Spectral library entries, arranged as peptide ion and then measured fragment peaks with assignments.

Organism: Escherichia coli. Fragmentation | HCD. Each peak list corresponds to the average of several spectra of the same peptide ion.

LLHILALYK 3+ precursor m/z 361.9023
120.081(687)
127.087(29)
128.107(30)
129.102(205) y1-H2O
130.065(30)
130.087(142) y1-NH3
136.076(245) Imm-Y
138.067(21)
147.113(223) y1
157.134(39)
166.061(65)
169.097(20)
173.129(282)
175.087(76)
175.119(66)
178.134(31)
187.108(441)
190.086(20)
199.180(33) a2
201.106(25)
201.124(101)
215.103(145)
217.097(67)
217.135(59)
223.155(110)
227.176(33) b2
234.124(61)
235.107(999)
245.128(44)
249.160(29)
252.153(18)
263.103(169)
263.137(43)
281.708(41)
292.165(26) y2-H2O
294.181(56)
302.509(28)
310.176(194) y2
346.223(48) b3-H2O
365.237(50)
376.168(44)
391.234(140)
423.261(49) y3
429.267(56) y7++
432.296(15)
435.271(41) int. HILA
449.323(25) a4
477.319(58) b4
494.298(83) y4
520.357(18)
522.274(108)
549.360(18)
607.381(50) y5
661.439(34) b6
720.468(65) y6
Probability: 0.99

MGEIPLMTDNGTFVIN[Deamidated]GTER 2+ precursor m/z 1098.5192
155.082(28)
175.119(166) y1
183.149(196)
187.072(77) int. GE
189.069(231) b2
195.113(48)
196.319(28)
197.129(71)
201.124(27)
215.139(55) int. EI-CO
228.135(30)
228.171(29)
242.150(35)
243.134(66) int. EI
244.092(67)
254.150(50)
258.108(38)
290.117(65) a3
300.155(133) int. GEI
318.112(999) b3
342.183(115) int. PLM
403.201(188) a4
405.210(35) y3
415.165(57)
431.195(118) b4
435.225(53)
443.226(71) int. PLMT
462.231(622) y4
528.250(86) b5
558.260(135) int. PLMTD
559.256(50) int. PLMTD isotope
576.274(39)
577.258(470) y5
641.336(52) b6
659.289(76)
673.295(43)
690.342(221) y6
772.382(78)
789.408(112) y7
874.419(62) y16-H2O++
874.916(82) y16-NH3++
883.425(165) y16++
883.923(240) y16++ isotope
936.480(104) y8
1037.530(53) y9
1067.512(207)
1076.513(41)
1089.513(204) p-H2O++
1094.545(199) y10
1094.921(50)
1095.171(53)
1208.593(155) y11
1209.585(186) y11 isotope
1305.614(86) y12-H2O
1323.617(107) y12
1324.617(124) y12 isotope
1424.669(253) y13
1425.661(263) y13 isotope
1555.708(167) y14
1556.703(184) y14 isotope
1668.785(55) y15
1748.825(62) y16-NH3
1765.847(430) y16
1766.841(543) y16 isotope
Probability: 0.99